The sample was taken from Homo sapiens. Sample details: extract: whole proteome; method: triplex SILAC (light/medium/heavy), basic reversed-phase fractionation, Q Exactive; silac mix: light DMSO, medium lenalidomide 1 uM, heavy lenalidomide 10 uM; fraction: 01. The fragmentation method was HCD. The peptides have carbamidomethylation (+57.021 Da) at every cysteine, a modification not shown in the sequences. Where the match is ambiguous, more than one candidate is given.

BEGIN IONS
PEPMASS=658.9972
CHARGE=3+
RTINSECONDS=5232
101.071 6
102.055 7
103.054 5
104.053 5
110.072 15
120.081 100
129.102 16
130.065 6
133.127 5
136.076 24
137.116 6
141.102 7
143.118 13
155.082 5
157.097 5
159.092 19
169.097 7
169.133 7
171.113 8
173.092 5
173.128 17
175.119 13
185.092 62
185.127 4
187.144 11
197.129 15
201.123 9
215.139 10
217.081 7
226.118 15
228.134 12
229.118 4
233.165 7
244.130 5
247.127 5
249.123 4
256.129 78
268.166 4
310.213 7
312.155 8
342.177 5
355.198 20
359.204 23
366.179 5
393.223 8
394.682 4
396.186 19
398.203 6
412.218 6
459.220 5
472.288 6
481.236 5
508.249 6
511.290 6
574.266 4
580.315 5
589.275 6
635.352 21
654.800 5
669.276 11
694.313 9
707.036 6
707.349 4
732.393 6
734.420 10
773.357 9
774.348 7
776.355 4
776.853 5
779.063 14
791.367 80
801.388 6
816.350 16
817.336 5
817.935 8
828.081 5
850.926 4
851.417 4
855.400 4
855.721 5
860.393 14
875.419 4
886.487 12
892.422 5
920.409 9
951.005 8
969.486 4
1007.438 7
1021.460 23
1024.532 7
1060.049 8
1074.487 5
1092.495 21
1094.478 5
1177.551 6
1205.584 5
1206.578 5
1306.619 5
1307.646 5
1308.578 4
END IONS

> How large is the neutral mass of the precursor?
In daltons, 1973.970, from (m/z − 1.00728) × 3.

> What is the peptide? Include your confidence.
1. (ac)-AAAVGSVATLATEPGEDAFR - almost certain

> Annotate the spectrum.
Imm-E at 102.055, Imm-F at 120.081, internal AV-CO at 143.118, internal PG at 155.082, a2 at 157.097, internal AV at 171.113, internal AT at 173.092, y1 at 175.119, b2 at 185.092, internal LA at 185.127, internal TL-CO at 187.144, internal TL-H2O at 197.129, internal TL at 215.139, internal VGS-H2O at 226.118, a3 at 228.134, internal VGS at 244.130, b3 at 256.129, b4 at 355.198, y3 at 393.223, y7(2+) at 396.186, b5 at 412.218, b6-H2O at 481.236, y4 at 508.249, b7-H2O at 580.315, y6 at 694.313, y7-H2O at 773.357, y7-NH3 at 774.348, y7 at 791.367, y17-H2O(2+) at 851.417, y8 at 920.409, y9 at 1021.460, y10-H2O at 1074.487, y10 at 1092.495, y11 at 1205.584, y11 isotope at 1206.578, y12 at 1306.619

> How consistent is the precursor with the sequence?
Calculated m/z 658.9971 implies an error of +0.2 ppm.

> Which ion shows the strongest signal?
The signal at m/z 120.081 is annotated Imm-F: the immonium ion of phenylalanine.